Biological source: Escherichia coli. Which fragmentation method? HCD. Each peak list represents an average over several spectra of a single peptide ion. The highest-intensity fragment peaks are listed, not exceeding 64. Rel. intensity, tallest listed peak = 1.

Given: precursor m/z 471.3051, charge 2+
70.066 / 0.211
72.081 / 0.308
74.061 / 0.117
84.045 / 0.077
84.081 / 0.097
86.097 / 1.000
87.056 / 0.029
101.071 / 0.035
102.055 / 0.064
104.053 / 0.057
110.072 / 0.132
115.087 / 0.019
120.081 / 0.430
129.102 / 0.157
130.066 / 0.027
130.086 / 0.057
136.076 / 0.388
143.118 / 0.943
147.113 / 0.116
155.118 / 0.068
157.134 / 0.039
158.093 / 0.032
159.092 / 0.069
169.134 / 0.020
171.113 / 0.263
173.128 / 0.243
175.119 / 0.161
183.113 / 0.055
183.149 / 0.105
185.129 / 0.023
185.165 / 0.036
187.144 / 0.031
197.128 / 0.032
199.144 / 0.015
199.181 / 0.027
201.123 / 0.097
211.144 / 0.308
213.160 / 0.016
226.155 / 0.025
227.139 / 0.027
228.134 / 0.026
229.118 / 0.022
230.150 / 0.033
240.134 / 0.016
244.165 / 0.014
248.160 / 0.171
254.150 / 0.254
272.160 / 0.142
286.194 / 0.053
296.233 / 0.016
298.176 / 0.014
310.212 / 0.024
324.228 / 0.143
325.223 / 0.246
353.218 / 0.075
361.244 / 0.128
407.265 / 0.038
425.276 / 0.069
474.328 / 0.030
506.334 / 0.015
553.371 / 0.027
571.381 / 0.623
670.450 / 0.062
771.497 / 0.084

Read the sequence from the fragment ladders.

From precursor m/z 471.3051 and charge 2+, the neutral mass comes to 940.596 Da.

y ladder (C-terminus first), start = water + proton (19.018):
y1 147.113: +128.095 = K
y2 248.160: +101.047 = T
y3 361.244: +113.084 = L/I
y4 474.328: +113.084 = L/I
y5 571.381: +97.053 = P
y6 670.450: +99.069 = V
y7 771.497: +101.047 = T
Subtracting the last y ion from MH+: 170.11 = a gap, perhaps A + V, or G + L/I

Series: b; read from: N-terminus; start: a proton (1.007):
b2 171.113: +170.106 = a gap, perhaps A + V, or G + L/I
b3 272.160: +101.047 = T

What the steps support is [170.106]TVPLLTK; they leave the rest open. Mass does not tell L from I, so L stands for either.

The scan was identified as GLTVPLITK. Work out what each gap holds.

170.106 Da is GL, whose residues add up to 170.106.
Whole peptide: calculated 940.596 Da, measured 940.596.

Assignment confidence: 0.99
Assigned peaks:
- 86.10: immonium L/I
- 143.12: a2
- 571.38: y5
- 72.08: immonium V
- 211.14: PL internal
- 171.11: b2
- 254.15: b3-H2O
- 173.13: TV-CO internal
- 70.07: immonium P
- 248.16: y2
- 129.10: y1-H2O
- 324.23: PLI internal
- 272.16: b3
- 361.24: y3
- 74.06: immonium T
- 147.11: y1
- 183.15: PL-CO internal
- 84.08: immonium K-NH3
- 201.12: TV internal
- 771.50: y7
- 353.22: b4-H2O
- 425.28: PLIT internal
- 670.45: y6
- 130.09: y1-NH3
- 183.11: TV-H2O internal
- 286.19: y5++
- 230.15: y2-H2O
- 197.13: VP internal
- 474.33: y4
- 553.37: y5-H2O
- 310.21: VPL internal
- 169.13: VP-CO internal
- 244.17: a3
- 298.18: TVP internal